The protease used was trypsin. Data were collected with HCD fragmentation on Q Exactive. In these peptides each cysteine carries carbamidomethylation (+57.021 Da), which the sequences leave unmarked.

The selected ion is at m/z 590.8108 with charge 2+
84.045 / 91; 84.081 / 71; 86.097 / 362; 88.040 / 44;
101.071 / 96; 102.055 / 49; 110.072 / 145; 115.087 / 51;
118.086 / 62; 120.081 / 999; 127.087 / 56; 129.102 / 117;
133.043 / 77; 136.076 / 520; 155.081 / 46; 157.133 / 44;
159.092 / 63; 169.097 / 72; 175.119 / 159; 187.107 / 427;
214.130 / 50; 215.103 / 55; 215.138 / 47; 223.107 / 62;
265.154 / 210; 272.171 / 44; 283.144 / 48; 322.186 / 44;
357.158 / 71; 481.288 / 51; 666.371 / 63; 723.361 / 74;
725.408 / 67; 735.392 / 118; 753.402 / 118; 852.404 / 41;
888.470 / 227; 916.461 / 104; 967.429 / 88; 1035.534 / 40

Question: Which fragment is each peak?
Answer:
84.045 → imm. Q-NH3
101.071 → imm. Q
118.086 → y1
120.081 → imm. F
136.076 → imm. Y
169.097 → int. PA
214.130 → b2
265.154 → y2
481.288 → b5
666.371 → b7
725.408 → a8
735.392 → b8-H2O
753.402 → b8
888.470 → a9
916.461 → b9

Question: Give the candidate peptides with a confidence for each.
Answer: GRVPAGQSYFV
Confidence: confident

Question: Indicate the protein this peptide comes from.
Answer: Fibulin-2 (FBLN2, P98095), residues 81 to 91.

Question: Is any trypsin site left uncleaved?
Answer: Missed cleavages: 1; C-terminal to R2.